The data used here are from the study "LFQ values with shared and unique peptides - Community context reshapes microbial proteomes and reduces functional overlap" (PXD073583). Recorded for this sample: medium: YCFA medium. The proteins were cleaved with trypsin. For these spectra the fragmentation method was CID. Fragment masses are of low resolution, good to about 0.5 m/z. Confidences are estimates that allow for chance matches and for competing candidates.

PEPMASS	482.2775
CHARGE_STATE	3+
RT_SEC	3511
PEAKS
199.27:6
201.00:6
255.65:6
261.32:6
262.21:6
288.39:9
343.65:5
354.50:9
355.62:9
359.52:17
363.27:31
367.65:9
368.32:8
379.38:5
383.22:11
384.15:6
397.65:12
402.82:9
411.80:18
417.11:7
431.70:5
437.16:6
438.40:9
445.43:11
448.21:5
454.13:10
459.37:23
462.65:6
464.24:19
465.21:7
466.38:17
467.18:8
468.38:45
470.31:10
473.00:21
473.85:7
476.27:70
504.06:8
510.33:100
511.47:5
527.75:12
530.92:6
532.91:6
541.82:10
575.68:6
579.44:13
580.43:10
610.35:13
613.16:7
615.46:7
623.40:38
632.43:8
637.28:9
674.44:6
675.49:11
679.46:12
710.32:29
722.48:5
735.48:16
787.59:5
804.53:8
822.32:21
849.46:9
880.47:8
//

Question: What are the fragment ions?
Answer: 262.21 [y2 +SR]; 363.27 [y3 +T]; 510.33 [y4 +F]; 255.65 [y4²⁺]; 623.40 [y5 +I]; 710.32 [y6 +S]; 880.47 [y8 +GL]; 610.35 [y11²⁺ +PLE]; 674.44 [y12²⁺ +K]; 735.48 [b7]; 368.32 [b7²⁺]; 411.80 [b8²⁺ +S]; 468.38 [b9²⁺ +I]; 541.82 [b10²⁺ +F]; 804.53 [b8-H2O]; 402.82 [b8-H2O²⁺]; 459.37 [b9-H2O²⁺]; 476.27 [parent-H2O³⁺]; 511.47 [y4 13C]

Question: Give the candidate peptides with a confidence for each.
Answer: PKPLEGLSIFTSR
Confidence in the match: confident, 99%
Other contenders: none

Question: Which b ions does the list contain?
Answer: b7, b8, b9 and b10.

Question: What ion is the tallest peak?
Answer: The ion at m/z 510.33 is y4, corresponding to the last 4 residues (FTSR), charge 1+.

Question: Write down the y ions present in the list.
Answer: y2, y3, y4, y5, y6, y8, y11 and y12.

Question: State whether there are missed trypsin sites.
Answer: Missed cleavages: none.